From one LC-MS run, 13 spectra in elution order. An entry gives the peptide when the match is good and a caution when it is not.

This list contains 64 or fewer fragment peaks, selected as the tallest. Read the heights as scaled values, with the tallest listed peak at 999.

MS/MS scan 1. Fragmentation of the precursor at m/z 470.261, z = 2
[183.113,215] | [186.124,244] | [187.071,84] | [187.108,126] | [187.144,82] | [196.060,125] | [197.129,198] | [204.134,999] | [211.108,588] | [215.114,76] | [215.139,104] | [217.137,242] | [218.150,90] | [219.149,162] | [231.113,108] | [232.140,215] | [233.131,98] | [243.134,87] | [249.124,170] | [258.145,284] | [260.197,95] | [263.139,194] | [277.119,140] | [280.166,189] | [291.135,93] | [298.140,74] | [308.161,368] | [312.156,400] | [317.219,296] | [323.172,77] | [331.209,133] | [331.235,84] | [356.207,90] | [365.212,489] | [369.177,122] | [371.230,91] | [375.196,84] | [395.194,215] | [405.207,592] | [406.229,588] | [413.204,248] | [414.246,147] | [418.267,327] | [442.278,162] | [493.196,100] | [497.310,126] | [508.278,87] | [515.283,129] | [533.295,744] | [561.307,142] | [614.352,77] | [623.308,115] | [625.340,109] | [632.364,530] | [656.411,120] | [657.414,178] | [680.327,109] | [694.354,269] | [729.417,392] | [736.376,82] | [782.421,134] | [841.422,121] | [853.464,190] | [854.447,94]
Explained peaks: y2 +GK = 204.13, y3 +I = 317.22, y4 +T = 418.27, y5 +D = 533.30, y6 +V = 632.36, y7 +P = 729.42, y7^2 = 365.21, b2 +LN(-17.03) = 211.11, b3 +P = 308.16, b6 +VDT = 623.31, y2-H2O = 186.12, y2-NH3 = 187.11, y5-H2O = 515.28, y5-H2O^2 = 258.15, y6-H2O = 614.35, y7-H2O^2 = 356.21, y8-NH3^2 = 405.21, b3-NH3 = 291.14, a2 = 183.11, a3 = 280.17, TI-CO internal = 187.14, PV internal = 197.13, TI internal = 215.14, PVD internal = 312.16, PVDT internal = 413.20
Suggested sequence: LN(-17.03)PVDTIGK
How sure: 0.75
Alternatives: something unlisted, probability 0.25

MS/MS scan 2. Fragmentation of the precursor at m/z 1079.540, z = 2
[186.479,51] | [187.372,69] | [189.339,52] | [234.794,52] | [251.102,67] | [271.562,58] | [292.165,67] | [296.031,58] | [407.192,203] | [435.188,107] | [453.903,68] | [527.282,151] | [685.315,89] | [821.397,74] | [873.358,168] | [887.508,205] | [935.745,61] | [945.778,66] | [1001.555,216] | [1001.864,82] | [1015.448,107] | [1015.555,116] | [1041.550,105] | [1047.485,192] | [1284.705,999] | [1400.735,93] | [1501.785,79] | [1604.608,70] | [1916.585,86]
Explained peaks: y7 = 887.51, y8 +N = 1001.56, y11 +PSV = 1284.71, b2 +YK = 292.17, b3 +D = 407.19, b7 = 873.36, YS internal = 251.10
Suggested sequence: YKDYSTDPSVNPNYIRPK via the M+1 peak
How sure: 0.90
Elemental formula: C97H145N25O31; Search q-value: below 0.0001

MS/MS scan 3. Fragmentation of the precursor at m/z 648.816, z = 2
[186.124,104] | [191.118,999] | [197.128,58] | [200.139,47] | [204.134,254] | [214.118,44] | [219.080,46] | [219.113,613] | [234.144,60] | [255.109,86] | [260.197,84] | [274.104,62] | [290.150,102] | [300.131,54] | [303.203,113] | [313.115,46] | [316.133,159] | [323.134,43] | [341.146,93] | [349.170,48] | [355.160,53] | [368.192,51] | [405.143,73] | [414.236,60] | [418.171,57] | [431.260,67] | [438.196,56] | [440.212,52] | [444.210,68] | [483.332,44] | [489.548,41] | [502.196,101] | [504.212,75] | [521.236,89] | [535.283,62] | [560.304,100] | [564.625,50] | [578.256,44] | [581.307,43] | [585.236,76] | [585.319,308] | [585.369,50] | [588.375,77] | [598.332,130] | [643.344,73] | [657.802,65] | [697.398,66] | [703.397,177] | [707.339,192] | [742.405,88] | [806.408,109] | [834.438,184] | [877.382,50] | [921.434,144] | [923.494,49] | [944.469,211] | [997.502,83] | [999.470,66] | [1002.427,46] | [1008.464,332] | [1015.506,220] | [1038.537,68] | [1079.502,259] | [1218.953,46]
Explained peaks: y2 +IK = 260.20, y5 +SQL = 588.38, y6 +N(+0.98) = 703.40, y7 +M = 834.44, y8 +Y = 997.50, b4 = 300.13, y4-H2O = 483.33
Suggested sequence: AGGNYMN(+0.98)SQLIK
How sure: 0.85
Alternatives: something unlisted, probability 0.15
Elemental formula: C55H89N15O19S; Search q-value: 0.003

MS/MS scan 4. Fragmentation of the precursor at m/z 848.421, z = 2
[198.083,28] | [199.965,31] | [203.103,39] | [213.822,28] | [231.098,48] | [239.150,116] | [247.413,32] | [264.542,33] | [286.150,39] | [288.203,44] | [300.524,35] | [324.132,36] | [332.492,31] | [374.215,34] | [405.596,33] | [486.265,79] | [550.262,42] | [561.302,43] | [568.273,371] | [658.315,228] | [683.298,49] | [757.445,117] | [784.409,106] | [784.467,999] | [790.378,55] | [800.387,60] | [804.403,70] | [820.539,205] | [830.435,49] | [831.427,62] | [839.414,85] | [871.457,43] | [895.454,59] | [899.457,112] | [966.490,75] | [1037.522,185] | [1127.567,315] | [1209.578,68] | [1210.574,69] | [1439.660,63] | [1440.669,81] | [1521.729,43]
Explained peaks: y4 = 568.27, y5 +D = 683.30, y7 +VL = 895.45, y8 +A = 966.49, y9 +A = 1037.52, y11 +GD = 1209.58, y13 +TE = 1439.66, b4 = 486.27, b6 +GD = 658.32, b8 +AA = 800.39, b9 +V = 899.46, b11 +LD = 1127.57, y2-H2O = 286.15, y4-H2O = 550.26, b2-NH3 = 239.15, a9 = 871.46, prec-NH3^2 = 839.41, TE-CO internal = 203.10, TE internal = 231.10, y11 13C = 1210.57, y13 13C = 1440.67
Suggested sequence: VRTEGDAAVLDYTER via the M+1 peak
How sure: 0.99
Elemental formula: C71H115N21O27; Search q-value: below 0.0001

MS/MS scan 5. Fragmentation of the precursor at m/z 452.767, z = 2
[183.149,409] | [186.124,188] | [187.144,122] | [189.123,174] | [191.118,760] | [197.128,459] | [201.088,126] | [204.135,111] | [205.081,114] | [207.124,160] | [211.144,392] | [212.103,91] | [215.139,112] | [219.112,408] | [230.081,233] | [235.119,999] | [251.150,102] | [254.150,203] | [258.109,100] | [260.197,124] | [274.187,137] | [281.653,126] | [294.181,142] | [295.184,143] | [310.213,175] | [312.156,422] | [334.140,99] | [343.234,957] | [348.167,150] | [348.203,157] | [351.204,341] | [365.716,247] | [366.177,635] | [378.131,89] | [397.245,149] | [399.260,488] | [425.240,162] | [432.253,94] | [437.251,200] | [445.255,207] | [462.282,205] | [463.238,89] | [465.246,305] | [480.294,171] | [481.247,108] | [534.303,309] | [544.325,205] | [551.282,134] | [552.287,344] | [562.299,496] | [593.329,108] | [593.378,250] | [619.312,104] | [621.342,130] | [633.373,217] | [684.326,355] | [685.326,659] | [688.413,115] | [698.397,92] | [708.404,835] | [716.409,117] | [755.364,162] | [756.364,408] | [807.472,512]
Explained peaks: y3 +PVK = 343.23, y4 +H = 480.29, y5 +I = 593.38, y6 +D = 708.40, y7 +V = 807.47, b2 +PV = 197.13, b3 +D = 312.16, b4 +I = 425.24, b5 +H = 562.30, b5^2 = 281.65, y4-H2O = 462.28, a4 = 397.25, a5 = 534.30, IHP internal = 348.20, DIH internal = 366.18, VDIH internal = 465.25
Suggested sequence: PVDIHPVK
How sure: 0.99
Elemental formula: C42H69N11O11; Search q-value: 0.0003

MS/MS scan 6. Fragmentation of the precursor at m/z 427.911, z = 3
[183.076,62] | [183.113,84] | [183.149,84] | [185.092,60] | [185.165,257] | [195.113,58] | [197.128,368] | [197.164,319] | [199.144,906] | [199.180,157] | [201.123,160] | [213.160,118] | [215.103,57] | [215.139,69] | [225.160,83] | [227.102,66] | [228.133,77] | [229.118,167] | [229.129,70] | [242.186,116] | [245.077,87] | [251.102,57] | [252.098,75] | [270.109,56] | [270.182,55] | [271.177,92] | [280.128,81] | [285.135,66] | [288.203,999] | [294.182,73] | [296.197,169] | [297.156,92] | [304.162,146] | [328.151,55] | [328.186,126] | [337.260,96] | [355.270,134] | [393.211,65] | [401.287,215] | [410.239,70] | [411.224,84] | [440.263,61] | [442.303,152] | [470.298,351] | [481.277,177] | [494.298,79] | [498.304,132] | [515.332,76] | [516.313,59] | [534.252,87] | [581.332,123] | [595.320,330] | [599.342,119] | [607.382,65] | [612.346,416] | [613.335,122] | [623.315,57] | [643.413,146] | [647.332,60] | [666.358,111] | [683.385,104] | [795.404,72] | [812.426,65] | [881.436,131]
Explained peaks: y2 +IR = 288.20, y3 +I = 401.29, y4 +N(-17.03) = 498.30, y5 +N = 612.35, y6 +A = 683.39, y7 +E = 812.43, b2 +KI = 242.19, b3 +L = 355.27, b4 +D = 470.30, b5 +E = 599.34, b8 +ANN(-17.03) = 881.44, y2-NH3 = 271.18, y4-NH3 = 481.28, y5-NH3 = 595.32, y6-NH3 = 666.36, y7-NH3 = 795.40, b2-NH3 = 225.16, b3-H2O = 337.26, b5-H2O = 581.33, a4 = 442.30, LD-CO internal = 201.12, LD internal = 229.12, DE internal = 245.08
Suggested sequence: KILDEANN(-17.03)IIR
How sure: 0.60
Alternatives: KILDEAN(-17.03)NIIR, probability 0.15; something unlisted, probability 0.25
These differ only in where the modification sits.

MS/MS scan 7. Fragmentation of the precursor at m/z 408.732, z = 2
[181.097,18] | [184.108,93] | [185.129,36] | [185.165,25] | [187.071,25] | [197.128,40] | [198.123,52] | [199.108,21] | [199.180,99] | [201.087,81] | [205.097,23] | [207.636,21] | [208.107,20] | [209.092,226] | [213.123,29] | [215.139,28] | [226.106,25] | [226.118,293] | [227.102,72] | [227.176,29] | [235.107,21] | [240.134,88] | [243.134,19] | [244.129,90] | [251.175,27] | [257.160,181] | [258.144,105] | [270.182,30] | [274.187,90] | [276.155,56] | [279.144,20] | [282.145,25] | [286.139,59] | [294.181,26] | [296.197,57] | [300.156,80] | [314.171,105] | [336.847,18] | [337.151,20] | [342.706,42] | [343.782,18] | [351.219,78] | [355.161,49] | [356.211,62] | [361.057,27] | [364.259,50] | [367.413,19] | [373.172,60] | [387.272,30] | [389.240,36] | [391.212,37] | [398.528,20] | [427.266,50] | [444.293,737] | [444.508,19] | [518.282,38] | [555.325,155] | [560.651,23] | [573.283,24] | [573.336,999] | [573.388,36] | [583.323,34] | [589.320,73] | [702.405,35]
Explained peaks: y2 +VR = 274.19, y3 +I = 387.27, y4 +G = 444.29, y5 +E = 573.34, y6^2 +K = 351.22, b2 +DK = 244.13, b3 +E = 373.17, y2-NH3 = 257.16, y4-NH3 = 427.27, y5-H2O = 555.33, y6-NH3^2 = 342.71, b2-H2O = 226.12, b2-NH3 = 227.10, b3-H2O = 355.16, EG internal = 187.07, KE-H2O internal = 240.13, KE internal = 258.14, GIV internal = 270.18, EGI-H2O internal = 282.15, EGI internal = 300.16
Suggested sequence: DKEGIVR
How sure: 0.99
Elemental formula: C34H61N11O12; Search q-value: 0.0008

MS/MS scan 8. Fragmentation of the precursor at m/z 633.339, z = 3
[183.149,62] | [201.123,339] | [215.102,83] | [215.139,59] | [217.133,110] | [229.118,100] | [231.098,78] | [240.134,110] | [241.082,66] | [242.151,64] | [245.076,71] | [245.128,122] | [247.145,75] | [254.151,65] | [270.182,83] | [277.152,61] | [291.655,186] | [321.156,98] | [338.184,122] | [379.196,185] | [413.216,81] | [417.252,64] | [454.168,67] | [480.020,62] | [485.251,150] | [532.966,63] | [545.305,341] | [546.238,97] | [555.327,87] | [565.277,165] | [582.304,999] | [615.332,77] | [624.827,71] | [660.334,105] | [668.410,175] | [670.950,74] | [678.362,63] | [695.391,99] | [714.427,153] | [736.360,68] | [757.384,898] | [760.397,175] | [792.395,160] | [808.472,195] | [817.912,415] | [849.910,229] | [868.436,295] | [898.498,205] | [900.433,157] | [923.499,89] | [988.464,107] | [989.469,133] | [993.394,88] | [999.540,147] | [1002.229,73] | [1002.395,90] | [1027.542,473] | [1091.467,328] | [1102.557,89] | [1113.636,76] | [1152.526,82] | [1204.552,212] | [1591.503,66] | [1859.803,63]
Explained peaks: y4 = 545.31, y5 +D = 660.33, y6 +P = 757.38, y6^2 = 379.20, b5 = 555.33, b6 +L = 668.41, b8 +TE = 898.50, b9 +E = 1027.54
Suggested sequence: RLVEGLTEEIPDLQER via the M+1 peak
How sure: 0.90
Elemental formula: C81H137N23O29; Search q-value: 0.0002

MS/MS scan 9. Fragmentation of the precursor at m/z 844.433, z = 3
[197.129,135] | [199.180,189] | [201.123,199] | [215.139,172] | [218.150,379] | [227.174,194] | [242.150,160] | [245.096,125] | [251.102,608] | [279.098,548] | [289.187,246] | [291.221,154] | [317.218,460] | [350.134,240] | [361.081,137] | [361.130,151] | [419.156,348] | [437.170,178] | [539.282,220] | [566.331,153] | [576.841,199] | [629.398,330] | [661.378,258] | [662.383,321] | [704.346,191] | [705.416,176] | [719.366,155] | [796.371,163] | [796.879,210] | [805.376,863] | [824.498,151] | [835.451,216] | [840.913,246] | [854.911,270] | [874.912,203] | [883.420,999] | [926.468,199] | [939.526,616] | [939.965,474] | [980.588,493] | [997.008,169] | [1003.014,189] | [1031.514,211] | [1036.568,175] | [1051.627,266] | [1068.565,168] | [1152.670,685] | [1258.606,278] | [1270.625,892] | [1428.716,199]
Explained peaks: y2 +AK = 218.15, y3 +A = 289.19, y5 +SY = 539.28, y10 = 1036.57, b3 +IGA = 242.15, b8 = 824.50, b9 +D = 939.53, b10 +E = 1068.57, b12 +SD = 1270.63, b13^2 +H = 704.35, b15^2 +SD = 805.38, b16^2 +V = 854.91, b17^2 +G = 883.42, b18^2 +I = 939.97, y2-NH3 = 201.12, b17-NH3^2 = 874.91, b20-NH3^2 = 1031.51, IL-CO internal = 199.18, IL internal = 227.17, SY internal = 251.10
Suggested sequence: IGAIREALDESDHSDVGILSYAAK via the M+1 peak
How sure: 0.99
Elemental formula: C109H176N30O39; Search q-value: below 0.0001

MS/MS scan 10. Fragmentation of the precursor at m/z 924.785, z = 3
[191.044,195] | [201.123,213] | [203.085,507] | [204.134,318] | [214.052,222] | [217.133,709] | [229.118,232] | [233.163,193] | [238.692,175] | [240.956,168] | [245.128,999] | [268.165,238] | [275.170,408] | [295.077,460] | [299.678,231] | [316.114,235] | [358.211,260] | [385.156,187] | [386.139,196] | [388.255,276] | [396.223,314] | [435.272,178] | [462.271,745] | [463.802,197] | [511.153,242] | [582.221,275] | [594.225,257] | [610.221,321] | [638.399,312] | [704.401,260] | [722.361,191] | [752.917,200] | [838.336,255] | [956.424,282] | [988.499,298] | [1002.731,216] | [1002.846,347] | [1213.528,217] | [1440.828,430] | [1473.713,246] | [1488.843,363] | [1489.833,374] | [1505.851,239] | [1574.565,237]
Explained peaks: y2 +GK = 204.13, y3 +A = 275.17, y4 +I = 388.26, y6 +HI = 638.40, y15 = 1488.84, b2 +M(+31.99)M = 295.08, b4 +SE = 511.15, b5 +V = 610.22, b7 +ID = 838.34, PGI internal = 268.17, DAE internal = 316.11, PGIQ internal = 396.22, HIIA internal = 435.27
Suggested sequence: M(+31.99)MSEVIDAEVM(+15.99)PGIQGGPLMHIIAGK
How sure: 0.20
Alternatives: MM(+31.99)SEVIDAEVMPGIQGGPLM(+15.99)HIIAGK, probability 0.10; M(+31.99)MSEVIDAEVMPGIQGGPLM(+15.99)HIIAGK, probability 0.05; something unlisted, probability 0.65
These differ only in where the modification sits.

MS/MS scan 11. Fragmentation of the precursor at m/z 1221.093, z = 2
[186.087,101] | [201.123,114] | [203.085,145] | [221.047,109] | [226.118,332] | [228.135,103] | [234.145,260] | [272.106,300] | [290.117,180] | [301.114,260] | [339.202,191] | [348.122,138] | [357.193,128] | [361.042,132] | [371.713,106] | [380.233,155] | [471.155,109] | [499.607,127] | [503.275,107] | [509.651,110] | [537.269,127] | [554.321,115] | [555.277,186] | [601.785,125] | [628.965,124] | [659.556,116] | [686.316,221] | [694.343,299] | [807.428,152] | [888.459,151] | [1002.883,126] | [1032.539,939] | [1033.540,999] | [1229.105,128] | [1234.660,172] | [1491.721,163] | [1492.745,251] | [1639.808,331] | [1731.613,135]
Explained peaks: y2 +SK = 234.15, y6 = 694.34, y7 +L = 807.43, y9 +PQ = 1032.54, y14 = 1491.72, b2 +MA = 203.09, b3 +S = 290.12, b3-H2O = 272.11, DGQ internal = 301.11, LPQ internal = 339.20, SEM internal = 348.12, PQLSE internal = 555.28, PQLSEM internal = 686.32, y9 13C = 1033.54
Suggested sequence: MASIDGQVFGSDSLPQLSEMLSK via the M+1 peak
How sure: 0.90
Elemental formula: C104H170N26O37S2; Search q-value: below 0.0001

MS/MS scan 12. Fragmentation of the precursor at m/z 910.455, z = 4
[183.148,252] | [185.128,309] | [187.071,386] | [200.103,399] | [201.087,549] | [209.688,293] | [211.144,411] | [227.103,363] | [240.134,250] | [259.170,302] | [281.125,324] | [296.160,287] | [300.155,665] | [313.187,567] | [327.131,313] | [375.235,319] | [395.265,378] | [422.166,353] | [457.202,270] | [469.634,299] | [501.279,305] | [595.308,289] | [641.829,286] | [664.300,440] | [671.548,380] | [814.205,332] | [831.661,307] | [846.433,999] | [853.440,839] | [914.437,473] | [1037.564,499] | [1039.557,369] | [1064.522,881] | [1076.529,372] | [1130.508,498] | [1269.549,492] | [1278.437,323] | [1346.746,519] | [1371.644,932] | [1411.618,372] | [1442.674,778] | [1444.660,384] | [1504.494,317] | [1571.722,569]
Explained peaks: y10 = 1064.52, y13 +GSY = 1371.64, y14 +A = 1442.67, y15 +E = 1571.72, b4 = 395.27, b10 = 853.44, b12 +LA = 1037.56, y7-NH3 = 846.43, GAA internal = 200.10, ADL internal = 300.16, IGAA internal = 313.19
Suggested sequence: APLLAGGSADLAPSN(+0.98)GTLIGAAFEAGSYGGSTFHFGVR via the M+1 peak
How sure: 0.55
Alternatives: APLLAGGSADLAPSNGTLIGAAFEAGSYGGSTFHFGVR via the M+2 peak, probability 0.05; something unlisted, probability 0.40
The 1 Da shift has two readings: isotope or deamidation.

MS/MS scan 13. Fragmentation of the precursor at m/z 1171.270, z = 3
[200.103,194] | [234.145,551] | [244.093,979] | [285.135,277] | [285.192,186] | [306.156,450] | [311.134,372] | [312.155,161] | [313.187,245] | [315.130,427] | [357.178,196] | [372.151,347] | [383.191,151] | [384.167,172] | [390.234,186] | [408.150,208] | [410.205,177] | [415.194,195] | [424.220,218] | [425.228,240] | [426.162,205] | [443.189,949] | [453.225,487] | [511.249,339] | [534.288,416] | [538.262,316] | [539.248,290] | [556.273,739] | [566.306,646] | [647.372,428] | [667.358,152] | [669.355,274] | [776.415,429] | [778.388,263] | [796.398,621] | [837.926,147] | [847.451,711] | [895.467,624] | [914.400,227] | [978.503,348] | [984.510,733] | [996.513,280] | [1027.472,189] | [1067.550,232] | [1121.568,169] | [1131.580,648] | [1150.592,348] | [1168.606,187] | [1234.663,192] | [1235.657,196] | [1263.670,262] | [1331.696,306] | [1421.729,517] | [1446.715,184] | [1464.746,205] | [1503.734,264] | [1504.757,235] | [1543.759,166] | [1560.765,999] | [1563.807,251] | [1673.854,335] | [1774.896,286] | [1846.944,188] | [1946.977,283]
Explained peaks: y2 +SK = 234.15, y4 +GV = 390.23, y6 +GS = 534.29, y7 +L = 647.37, y8 +E = 776.42, y9 +A = 847.45, y10 +H = 984.51, y11 +F = 1131.58, y13 +TV = 1331.70, y14 +D = 1446.72, y15 +G = 1503.73, y16 +G = 1560.77, y17 +I = 1673.85, y18 +T = 1774.90, y20 +TA = 1946.98, b2 +DQ = 244.09, b3 +A = 315.13, b4 +G = 372.15, b5 +A = 443.19, b6 +L = 556.27, b7 +I = 669.36, b11 = 1121.57, b12 +I = 1234.66, b14 +TE = 1464.75, b15 +V = 1563.81, b5-NH3 = 426.16, b6-H2O = 538.26, b6-NH3 = 539.25, a5 = 415.19, QA internal = 200.10, HF internal = 285.14, PAH internal = 306.16, AGAL internal = 313.19, PAHF internal = 453.23, PAHFI internal = 566.31, PAHFIT internal = 667.36, b12 13C = 1235.66
Suggested sequence: DQAGALIPAHFITEVTATIGGDTVFHAELGSGVSK via the M+2 peak
How sure: 0.99
Elemental formula: C156H245N41O51; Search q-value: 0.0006

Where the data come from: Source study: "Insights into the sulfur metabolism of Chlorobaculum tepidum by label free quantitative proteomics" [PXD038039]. Source organism: Chlorobaculum tepidum TLS. Experimental condition: material: whole cell lysate; time: 40 hours post incubation. The enzyme used for digestion was trypsin. Fragmentation: HCD.